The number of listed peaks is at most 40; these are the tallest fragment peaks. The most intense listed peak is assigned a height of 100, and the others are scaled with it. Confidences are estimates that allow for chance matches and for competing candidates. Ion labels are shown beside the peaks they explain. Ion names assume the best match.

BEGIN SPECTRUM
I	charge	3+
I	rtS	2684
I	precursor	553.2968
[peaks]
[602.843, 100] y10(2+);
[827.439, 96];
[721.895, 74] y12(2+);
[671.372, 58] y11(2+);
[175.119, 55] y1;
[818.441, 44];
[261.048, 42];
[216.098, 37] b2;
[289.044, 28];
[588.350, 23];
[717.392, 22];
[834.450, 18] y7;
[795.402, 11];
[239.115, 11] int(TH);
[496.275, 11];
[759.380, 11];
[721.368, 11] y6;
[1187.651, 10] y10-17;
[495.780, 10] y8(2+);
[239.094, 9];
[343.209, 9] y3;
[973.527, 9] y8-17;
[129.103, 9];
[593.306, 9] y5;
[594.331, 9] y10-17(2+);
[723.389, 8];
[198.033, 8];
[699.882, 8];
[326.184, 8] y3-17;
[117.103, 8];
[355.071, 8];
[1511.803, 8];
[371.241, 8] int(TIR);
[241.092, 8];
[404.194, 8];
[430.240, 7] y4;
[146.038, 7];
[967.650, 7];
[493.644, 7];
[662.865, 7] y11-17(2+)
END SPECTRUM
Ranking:
  SQTHTIRIQYSPAR [0.99]
Calculated mass: 1656.8696 Da
Precursor error: -0.6 ppm
Matched intensity: 53%
From protein: Proteoglycan 4 (PRG4, Q92954)
Residues: 1311-1324
Peptide ends: one end was not made by the enzyme

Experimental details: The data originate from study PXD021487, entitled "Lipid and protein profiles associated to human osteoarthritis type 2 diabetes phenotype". Species: Homo sapiens. The protease here was trypsin. The spectra come from Q Exactive, and fragmentation was by HCD.